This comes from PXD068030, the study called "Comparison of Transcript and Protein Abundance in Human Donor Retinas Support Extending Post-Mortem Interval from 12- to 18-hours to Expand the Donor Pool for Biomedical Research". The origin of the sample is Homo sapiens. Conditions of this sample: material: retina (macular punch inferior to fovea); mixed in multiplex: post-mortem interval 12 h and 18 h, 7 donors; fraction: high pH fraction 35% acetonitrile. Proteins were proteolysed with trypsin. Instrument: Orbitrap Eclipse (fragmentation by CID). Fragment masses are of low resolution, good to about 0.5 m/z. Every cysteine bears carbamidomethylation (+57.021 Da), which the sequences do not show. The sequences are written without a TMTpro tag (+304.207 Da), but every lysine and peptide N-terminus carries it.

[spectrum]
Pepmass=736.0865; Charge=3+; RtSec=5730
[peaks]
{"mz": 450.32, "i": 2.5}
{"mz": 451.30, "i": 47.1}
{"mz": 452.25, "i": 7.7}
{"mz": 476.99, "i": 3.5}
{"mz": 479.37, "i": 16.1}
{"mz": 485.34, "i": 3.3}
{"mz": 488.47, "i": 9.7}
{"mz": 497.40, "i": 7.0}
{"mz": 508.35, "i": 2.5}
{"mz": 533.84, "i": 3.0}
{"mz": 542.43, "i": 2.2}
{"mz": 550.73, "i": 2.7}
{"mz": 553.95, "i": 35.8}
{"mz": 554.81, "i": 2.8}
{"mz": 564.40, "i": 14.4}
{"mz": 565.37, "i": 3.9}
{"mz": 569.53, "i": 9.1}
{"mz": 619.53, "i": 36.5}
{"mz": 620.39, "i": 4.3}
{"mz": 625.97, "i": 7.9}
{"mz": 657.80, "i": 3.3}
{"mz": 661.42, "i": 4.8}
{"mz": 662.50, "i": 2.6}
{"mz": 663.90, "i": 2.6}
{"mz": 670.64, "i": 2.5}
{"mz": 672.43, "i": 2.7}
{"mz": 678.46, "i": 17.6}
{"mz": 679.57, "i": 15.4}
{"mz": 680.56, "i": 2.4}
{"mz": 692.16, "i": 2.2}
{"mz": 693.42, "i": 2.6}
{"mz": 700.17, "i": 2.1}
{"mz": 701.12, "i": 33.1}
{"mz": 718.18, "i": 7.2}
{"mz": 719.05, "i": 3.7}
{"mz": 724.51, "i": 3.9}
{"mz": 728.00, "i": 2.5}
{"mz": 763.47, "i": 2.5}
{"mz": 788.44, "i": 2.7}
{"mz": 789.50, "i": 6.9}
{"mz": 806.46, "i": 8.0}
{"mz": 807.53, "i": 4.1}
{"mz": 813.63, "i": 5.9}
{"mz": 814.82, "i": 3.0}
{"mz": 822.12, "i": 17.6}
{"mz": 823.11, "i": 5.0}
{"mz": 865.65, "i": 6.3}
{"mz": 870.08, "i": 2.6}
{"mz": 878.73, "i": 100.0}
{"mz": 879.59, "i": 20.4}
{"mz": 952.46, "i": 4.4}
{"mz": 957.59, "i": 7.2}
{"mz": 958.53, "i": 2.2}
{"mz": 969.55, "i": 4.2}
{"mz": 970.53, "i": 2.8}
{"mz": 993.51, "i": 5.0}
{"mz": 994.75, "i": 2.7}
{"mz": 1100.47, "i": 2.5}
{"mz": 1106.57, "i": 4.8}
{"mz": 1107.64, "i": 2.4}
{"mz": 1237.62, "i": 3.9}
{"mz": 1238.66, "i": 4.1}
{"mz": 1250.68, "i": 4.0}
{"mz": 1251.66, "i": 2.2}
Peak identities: 451.30 [y1 +K]; 564.40 [y2 +L]; 678.46 [y3 +N]; 806.46 [y4 +Q]; 969.55 [y5 +Y]; 763.47 [b4]; 993.51 [b6 +TE]; 1106.57 [b7 +L]; 553.95 [b7²⁺]; 1237.62 [b8 +M]; 619.53 [b8²⁺]; 701.12 [b9²⁺ +Y]; 822.12 [b11²⁺ +QN]; 878.73 [b12²⁺ +L]; 661.42 [y3-NH3]; 788.44 [y4-H2O]; 789.50 [y4-NH3]; 488.47 [b6-H2O²⁺]; 452.25 [y1 M+1]; 565.37 [y2 M+1]; 662.50 [y3-NH3 M+1]; 807.53 [y4 M+1]; 970.53 [y5 M+1]; 1107.64 [b7 M+1]
Putative peptide: TPFLTELMYQNLK
Assignment confidence: confident
Calculated mass: 2205.2365 Da
Mass error: +0.5 ppm
Intensity explained: 66%
Bond coverage: 8 of 12
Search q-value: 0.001
Species: Homo sapiens
Observed mass: 2205.238 Da
Termini: one end was not made by the enzyme
Order not shown by the fragments: T1-L4, T5-E6